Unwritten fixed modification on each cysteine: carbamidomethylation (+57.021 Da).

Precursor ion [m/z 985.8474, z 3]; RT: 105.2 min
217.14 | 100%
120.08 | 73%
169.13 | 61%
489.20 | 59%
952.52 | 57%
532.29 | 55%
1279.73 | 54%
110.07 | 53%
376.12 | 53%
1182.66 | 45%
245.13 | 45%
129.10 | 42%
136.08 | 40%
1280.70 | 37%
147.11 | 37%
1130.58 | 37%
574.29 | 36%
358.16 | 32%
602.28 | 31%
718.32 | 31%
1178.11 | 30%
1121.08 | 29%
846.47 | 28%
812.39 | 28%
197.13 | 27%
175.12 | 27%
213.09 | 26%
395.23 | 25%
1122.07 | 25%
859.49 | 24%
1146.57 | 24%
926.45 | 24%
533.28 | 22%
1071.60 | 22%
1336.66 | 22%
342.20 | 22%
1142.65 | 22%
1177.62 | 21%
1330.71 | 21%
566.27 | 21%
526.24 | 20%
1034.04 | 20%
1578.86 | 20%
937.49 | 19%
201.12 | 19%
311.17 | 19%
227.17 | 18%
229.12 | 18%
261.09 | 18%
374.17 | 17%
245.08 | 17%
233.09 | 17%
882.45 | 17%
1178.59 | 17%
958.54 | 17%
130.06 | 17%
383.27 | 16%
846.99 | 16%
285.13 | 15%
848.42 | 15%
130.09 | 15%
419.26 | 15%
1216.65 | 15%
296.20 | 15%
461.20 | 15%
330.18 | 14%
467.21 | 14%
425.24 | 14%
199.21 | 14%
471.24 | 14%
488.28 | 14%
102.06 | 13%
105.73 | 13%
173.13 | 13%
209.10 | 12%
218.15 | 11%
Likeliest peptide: IMEDLLSSYPDLAEVHALEALIHFTK
Match confidence: 0.99
Next best: n/a
Modified residues: none
Formula: C135H211N31O41S
Theoretical neutral mass: 2954.5099 Da
Precursor error: +3.5 ppm
Intensity explained: 61%
Protein match: Superkiller complex protein 3 (SKIC3, Q6PGP7)
Residues: 408-433
Organism: Homo sapiens
Observed mass: 2954.520 Da
Stretches of unproven order: I1-M2, P10-D11, A13-V15, E19-I22, F24-T25
Peaks accounted for:
* 147.11 = y(1)
* 395.23 = y(3)
* 532.29 = y(4)
* 958.54 = y(8)
* 1071.60 = y(9)
* 1142.65 = y(10)
* 1279.73 = y(11)
* 1578.86 = y(14)
* 846.47 = y(15)^2
* 952.52 = y(17)^2
* 1034.04 = y(18)^2
* 1121.08 = y(20)^2
* 1177.62 = y(21)^2
* 245.13 = b(2)
* 374.17 = b(3)
* 489.20 = b(4)
* 602.28 = b(5)
* 129.10 = y(1)-H2O
* 130.09 = y(1)-NH3
* 217.14 = a(2)
* 461.20 = a(4)
* 574.29 = a(5)
* 173.13 = int. LS-CO
* 201.12 = int. LS
* 209.10 = int. HA
* 213.09 = int. PD
* 227.17 = int. LL
* 229.12 = int. DL
* 233.09 = int. ME-CO
* 245.08 = int. ED
* 261.09 = int. ME
* 285.13 = int. HF
* 342.20 = int. DLL
* 358.16 = int. EDL
* 376.12 = int. MED
* 471.24 = int. EDLL
* 102.06 = E immonium
* 110.07 = H immonium
* 120.08 = F immonium
* 136.08 = Y immonium

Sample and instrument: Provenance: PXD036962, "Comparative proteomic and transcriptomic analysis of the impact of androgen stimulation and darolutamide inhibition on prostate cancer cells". The sample derives from Homo sapiens. Sample conditions: strain: VCaP; material: prostate cancer cell line. Protease for the digest: trypsin. Instrument: Q Exactive Plus; fragmentation: HCD.